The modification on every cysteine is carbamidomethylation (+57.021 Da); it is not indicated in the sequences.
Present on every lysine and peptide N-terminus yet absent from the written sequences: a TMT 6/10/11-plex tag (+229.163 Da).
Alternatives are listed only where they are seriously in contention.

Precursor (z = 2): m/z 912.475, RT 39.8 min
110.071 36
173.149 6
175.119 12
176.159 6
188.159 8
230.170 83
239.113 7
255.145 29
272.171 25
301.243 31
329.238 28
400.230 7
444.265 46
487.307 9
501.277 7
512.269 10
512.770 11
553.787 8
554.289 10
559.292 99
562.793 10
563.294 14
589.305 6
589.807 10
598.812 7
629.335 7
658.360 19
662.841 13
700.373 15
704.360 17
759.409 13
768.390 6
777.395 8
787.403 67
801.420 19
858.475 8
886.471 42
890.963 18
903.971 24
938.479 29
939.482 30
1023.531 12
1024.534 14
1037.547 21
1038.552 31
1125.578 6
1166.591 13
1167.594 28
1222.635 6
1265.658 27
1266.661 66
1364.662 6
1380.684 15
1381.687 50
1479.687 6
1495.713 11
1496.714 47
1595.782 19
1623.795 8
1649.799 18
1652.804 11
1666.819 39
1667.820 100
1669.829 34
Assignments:
175.119,y1
272.171,y2
400.230,y3
501.277,y4
629.335,y5
700.373,y6
801.420,y7
938.479,y8
1037.547,y9
1166.591,y10
1265.658,y11
1380.684,y12
1495.713,y13
329.238,b1
444.265,b2
559.292,b3
658.360,b4
787.403,b5
886.471,b6
1023.531,b7
512.269,b7^2
562.793,b8^2
255.145,y2-NH3
553.787,b8-H2O^2
589.305,b9-H2O^2
301.243,a1
759.409,a5
858.475,a6
239.113,int HT
110.071,immonium H
230.170,whole tag
512.770,b7^2+i
554.289,b8-H2O^2+i
563.294,b8^2+i
939.482,y8+i
1024.534,b7+i
Shortlist:
1. VDDVEVHTAQTQPR, 0.99
Explained intensity: 58% | Backbone bonds with an ion: 13 of 13 | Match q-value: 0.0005 | Measured neutral mass: 1822.935 Da | Order taken from the database: none

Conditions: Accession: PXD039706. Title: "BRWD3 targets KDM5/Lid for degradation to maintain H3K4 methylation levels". Sampled organism(s): Drosophila melanogaster. Conditions of this sample: material: embryos; time: 18-24 h after egg laying; extract: anti-HA immunoprecipitation; mixed conditions: BRWD3-HA IP and Oregon-R control IP, 3 replicates each. Digestion of the proteins employed trypsin. Data were collected with HCD fragmentation on Orbitrap Fusion.